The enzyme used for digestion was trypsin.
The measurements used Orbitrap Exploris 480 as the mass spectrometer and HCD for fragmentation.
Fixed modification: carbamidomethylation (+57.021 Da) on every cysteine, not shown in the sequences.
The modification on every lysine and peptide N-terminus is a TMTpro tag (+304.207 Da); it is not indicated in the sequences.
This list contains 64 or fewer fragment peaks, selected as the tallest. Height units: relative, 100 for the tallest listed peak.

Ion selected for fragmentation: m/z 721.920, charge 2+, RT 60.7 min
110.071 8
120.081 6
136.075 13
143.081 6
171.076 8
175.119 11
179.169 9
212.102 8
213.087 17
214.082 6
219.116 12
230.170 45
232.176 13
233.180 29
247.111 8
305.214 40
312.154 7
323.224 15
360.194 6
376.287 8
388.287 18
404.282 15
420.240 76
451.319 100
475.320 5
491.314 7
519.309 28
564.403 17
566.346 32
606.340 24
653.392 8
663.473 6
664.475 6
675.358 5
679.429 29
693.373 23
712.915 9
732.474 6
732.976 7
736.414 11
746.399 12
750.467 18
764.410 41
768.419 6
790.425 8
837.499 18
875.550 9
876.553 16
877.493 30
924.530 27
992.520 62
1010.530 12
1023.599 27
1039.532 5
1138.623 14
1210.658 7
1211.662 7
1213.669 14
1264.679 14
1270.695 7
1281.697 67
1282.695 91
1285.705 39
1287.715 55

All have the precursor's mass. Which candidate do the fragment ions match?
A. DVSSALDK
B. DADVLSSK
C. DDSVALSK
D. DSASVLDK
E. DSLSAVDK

Candidate A.

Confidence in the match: very strong, 99%
Assignments:
| m/z | ion |
|---|---|
| 305.214 | intact tag |
| 420.240 | b1 |
| 451.319 | y1 |
| 491.314 | a2 |
| 519.309 | b2 |
| 566.346 | y2 |
| 606.340 | b3 |
| 675.358 | b4-H2O |
| 679.429 | y3 |
| 693.373 | b4 |
| 712.915 | parent-H2O++ |
| 736.414 | a5 |
| 746.399 | b5-H2O |
| 750.467 | y4 |
| 764.410 | b5 |
| 837.499 | y5 |
| 877.493 | b6 |
| 924.530 | y6 |
| 992.520 | b7 |
| 1023.599 | y7 |